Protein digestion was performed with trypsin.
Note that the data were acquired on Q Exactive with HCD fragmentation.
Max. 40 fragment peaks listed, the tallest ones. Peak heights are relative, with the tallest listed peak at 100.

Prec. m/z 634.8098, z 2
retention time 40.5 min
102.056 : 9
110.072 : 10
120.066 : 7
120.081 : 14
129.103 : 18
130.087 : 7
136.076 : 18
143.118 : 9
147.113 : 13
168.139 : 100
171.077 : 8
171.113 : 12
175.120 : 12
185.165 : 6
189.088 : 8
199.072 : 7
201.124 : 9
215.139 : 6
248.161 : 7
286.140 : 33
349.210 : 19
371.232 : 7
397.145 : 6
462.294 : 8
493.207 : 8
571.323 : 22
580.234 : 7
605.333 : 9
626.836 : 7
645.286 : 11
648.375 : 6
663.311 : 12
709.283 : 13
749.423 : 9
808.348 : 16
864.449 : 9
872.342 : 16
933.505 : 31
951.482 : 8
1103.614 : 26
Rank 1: ESTSDTWITTK (confident, 99%)
Mods: none; Share of listed intensity explained: 23%; Bond coverage: 8 of 10; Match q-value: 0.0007; Observed mass: 1267.605 Da
Fragment assignments:
349.21	y3
129.10	y1-18
147.11	y1
749.42	y6
864.45	y7
102.06	a1
951.48	y8
189.09	a2
462.29	y4
199.07	b2-18
248.16	y2
130.09	y1-17
648.38	y5